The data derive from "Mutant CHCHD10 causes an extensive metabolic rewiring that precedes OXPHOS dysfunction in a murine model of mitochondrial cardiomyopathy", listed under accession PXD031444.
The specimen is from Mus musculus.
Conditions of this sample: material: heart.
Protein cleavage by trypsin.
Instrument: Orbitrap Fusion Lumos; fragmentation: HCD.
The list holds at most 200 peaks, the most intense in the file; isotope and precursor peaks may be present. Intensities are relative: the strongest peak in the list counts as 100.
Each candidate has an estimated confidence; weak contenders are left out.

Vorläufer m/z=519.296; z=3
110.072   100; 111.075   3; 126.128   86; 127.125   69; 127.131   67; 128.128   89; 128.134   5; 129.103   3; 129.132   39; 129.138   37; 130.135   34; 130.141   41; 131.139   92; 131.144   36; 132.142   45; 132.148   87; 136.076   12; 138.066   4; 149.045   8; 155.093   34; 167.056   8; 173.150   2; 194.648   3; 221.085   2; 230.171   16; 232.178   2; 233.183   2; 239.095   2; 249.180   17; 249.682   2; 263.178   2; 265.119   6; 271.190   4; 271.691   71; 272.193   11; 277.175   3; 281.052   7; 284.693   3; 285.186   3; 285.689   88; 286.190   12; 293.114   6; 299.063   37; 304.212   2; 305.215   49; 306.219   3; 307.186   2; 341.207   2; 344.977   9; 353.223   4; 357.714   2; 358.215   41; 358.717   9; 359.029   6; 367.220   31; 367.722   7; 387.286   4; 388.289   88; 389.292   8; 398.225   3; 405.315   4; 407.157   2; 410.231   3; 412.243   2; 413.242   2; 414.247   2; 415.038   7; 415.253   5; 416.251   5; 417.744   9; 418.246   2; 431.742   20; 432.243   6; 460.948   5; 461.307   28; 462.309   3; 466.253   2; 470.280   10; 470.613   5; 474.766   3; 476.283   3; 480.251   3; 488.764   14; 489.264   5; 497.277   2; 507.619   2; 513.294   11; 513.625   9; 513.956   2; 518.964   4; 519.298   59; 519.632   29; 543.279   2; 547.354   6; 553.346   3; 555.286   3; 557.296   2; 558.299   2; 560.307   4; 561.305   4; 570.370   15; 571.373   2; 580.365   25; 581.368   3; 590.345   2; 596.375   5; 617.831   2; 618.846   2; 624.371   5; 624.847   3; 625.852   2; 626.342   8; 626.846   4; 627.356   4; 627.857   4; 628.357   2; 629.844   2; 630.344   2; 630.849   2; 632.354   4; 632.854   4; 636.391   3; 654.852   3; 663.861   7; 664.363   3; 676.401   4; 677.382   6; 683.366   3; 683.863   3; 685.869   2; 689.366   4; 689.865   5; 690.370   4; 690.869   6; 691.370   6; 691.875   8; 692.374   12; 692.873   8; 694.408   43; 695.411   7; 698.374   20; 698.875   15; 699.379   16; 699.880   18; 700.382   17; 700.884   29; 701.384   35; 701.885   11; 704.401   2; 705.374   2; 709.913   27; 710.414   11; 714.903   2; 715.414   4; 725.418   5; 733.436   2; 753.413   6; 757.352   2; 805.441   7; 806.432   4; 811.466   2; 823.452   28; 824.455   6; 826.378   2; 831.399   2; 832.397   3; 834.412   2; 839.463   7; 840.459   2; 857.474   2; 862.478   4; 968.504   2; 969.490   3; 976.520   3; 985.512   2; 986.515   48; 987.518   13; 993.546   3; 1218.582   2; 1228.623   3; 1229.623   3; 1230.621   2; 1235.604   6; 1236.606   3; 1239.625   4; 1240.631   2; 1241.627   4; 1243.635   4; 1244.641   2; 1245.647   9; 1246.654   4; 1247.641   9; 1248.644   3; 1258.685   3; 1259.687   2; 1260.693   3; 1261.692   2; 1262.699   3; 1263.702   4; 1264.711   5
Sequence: HK(+304.21)YENK(+304.21)E
Match confidence: firm, 98%
Modified residues: a TMTpro tag on K2 and a TMTpro tag on K6
Monoisotopic mass: 1554.8651 Da
Matched intensity: 63%
Bonds covered: 5 of 6
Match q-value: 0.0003
Protein's organism: Mus musculus
Order not fixed by the main ion series: K6-E7
Annotation:
110.072 → H immonium
111.075 → H immonium 13C
126.128 → reporter ion
127.125 → reporter ion
127.131 → reporter ion
128.128 → reporter ion
128.134 → reporter ion
129.132 → reporter ion
129.138 → reporter ion
130.135 → reporter ion
130.141 → reporter ion
131.139 → reporter ion
131.144 → reporter ion
132.142 → reporter ion
132.148 → reporter ion
136.076 → Y immonium
265.119 → int. YE-CO
277.175 → b2-NH3 2+
285.689 → b2 2+
286.190 → b2 2+ 13C
293.114 → int. YE
305.215 → cleaved tag
306.219 → cleaved tag 13C
358.215 → b3-H2O 2+
358.717 → b3-H2O 2+ 13C
367.220 → b3 2+
367.722 → b3 2+ 13C
407.157 → int. YEN
431.742 → b4 2+
432.243 → b4 2+ 13C
480.251 → b5-NH3 2+
488.764 → b5 2+
489.264 → b5 2+ 13C
513.294 → p-H2O 3+
513.625 → p-H2O 3+ 13C
513.956 → p-H2O 3+ 13C2
519.298 → p 3+
519.632 → p 3+ 13C
547.354 → int. NK(+304.21)
553.346 → b2-NH3
570.370 → b2
571.373 → b2 13C
580.365 → y2
581.368 → y2 13C
596.375 → int. K(+304.21)Y
676.401 → y3-H2O
677.382 → y3-NH3
694.408 → y3
695.411 → y3 13C
709.913 → y6 2+
710.414 → y6 2+ 13C
725.418 → int. K(+304.21)YE
733.436 → b3
805.441 → y4-H2O
823.452 → y4
824.455 → y4 13C
839.463 → int. K(+304.21)YEN
840.459 → int. K(+304.21)YEN 13C
862.478 → b4
968.504 → y5-H2O
969.490 → y5-NH3
976.520 → b5
986.515 → y5
987.518 → y5 13C